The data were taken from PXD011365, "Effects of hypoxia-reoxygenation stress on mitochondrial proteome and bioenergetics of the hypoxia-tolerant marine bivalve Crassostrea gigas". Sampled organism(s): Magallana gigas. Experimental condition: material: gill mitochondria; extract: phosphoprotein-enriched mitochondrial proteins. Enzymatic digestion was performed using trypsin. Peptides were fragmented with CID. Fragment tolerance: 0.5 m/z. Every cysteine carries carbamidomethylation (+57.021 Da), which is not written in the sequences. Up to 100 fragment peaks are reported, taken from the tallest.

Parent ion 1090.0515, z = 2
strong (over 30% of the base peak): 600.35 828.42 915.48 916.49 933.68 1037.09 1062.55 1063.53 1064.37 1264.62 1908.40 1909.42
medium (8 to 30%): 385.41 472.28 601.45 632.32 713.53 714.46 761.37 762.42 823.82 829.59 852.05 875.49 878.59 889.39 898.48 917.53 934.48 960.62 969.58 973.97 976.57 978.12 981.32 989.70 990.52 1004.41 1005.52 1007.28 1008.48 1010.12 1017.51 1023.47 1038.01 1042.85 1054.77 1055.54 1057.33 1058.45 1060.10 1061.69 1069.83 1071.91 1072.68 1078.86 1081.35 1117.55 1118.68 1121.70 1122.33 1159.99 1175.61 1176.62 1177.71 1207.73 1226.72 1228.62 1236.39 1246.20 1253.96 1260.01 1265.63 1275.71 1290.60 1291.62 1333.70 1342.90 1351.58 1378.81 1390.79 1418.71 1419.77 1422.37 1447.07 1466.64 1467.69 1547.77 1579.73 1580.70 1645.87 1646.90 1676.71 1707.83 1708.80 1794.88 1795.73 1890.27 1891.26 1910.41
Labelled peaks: 472.28 y4; 600.35 y5; 713.53 y6; 828.42 y7; 915.48 y8; 1062.55 y9; 1175.61 y10; 1290.60 y11; 1418.71 y12; 1547.77 y13; 1676.71 y14; 632.32 b5; 761.37 b6; 889.39 b7; 1004.41 b8; 1117.55 b9; 1264.62 b10; 1351.58 b11; 1466.64 b12; 1579.73 b13; 1707.83 b14; 1794.88 b15; 898.48 y8-NH3; 1333.70 b11-H2O; 601.45 y5 isotope; 714.46 y6 isotope; 829.59 y7 isotope; 916.49 y8 isotope; 1005.52 b8 isotope; 1063.53 y9 isotope; 1118.68 b9 isotope; 1265.63 b10 isotope; 1291.62 y11 isotope; 1419.77 y12 isotope; 1467.69 b12 isotope; 1580.70 b13 isotope; 1795.73 b15 isotope
Shortlist: {"LFELEEQDLFSDLQSLPR": 0.99}
Molecular formula: C98H151N23O33 | Monoisotopic mass: 2178.0845 Da | Precursor error: +1.8 ppm | Share of listed intensity explained: 47% | Backbone bonds with an ion: 12 of 17 | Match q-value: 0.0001 | Observed mass: 2178.088 Da | Residues the ladder does not order: L1-L4, L16-R18